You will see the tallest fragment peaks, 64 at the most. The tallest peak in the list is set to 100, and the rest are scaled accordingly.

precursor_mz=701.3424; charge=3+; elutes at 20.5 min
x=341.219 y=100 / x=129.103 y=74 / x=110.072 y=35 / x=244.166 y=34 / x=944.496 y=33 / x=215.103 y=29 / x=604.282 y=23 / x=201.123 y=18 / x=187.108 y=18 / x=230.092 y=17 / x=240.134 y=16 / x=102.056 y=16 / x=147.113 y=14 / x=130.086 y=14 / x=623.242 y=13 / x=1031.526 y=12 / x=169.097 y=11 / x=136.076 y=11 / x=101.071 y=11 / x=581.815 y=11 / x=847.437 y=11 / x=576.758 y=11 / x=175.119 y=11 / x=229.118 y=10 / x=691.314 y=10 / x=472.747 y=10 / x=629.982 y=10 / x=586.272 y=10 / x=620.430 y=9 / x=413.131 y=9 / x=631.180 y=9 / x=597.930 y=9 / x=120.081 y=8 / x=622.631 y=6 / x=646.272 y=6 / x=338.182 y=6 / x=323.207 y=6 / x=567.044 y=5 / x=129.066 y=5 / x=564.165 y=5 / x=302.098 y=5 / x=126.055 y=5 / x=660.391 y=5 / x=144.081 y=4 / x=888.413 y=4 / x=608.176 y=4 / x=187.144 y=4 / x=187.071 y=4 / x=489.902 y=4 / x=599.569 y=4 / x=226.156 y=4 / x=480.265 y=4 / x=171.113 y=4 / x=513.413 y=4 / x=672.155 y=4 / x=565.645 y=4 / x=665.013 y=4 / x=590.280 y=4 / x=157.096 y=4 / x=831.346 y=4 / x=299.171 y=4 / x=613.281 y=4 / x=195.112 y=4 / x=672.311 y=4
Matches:
#1 VDLGQN[Deamidated]GEEKSPPNASHPPK, 0.80
#2 VDLGQ[Deamidated]NGEEKSPPNASHPPK, 0.10
Too few site-determining ions to place the modification firmly.
Fragment matches, assuming the first:
m/z 101.071: imm Q
m/z 102.056: imm E
m/z 110.072: imm H
m/z 129.103: y1-H2O+
m/z 130.086: y1-NH3+
m/z 147.113: y1+
m/z 171.113: y3++
m/z 187.071: internal GE
m/z 187.108: a2+
m/z 195.112: internal PP
m/z 201.123: internal DL-CO
m/z 215.103: b2+
m/z 226.156: y2-H2O+
m/z 229.118: internal DL
m/z 244.166: y2+
m/z 299.171: internal LGQ
m/z 302.098: internal N[Deamidated]GE
m/z 323.207: y3-H2O+
m/z 341.219: y3+
m/z 472.747: y9++
m/z 604.282: internal PPNASH
m/z 629.982: y18+++
m/z 847.437: y8+
m/z 944.496: y9+
m/z 1031.526: y10+

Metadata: The origin of the sample is Homo sapiens. Experimental condition: material: peripheral blood mononuclear cells; treatment: untreated control; extract: cytoplasmic proteins; method: LC-MS/MS, Q Exactive. Protein digestion was performed with trypsin. The peptide ions were fragmented by HCD.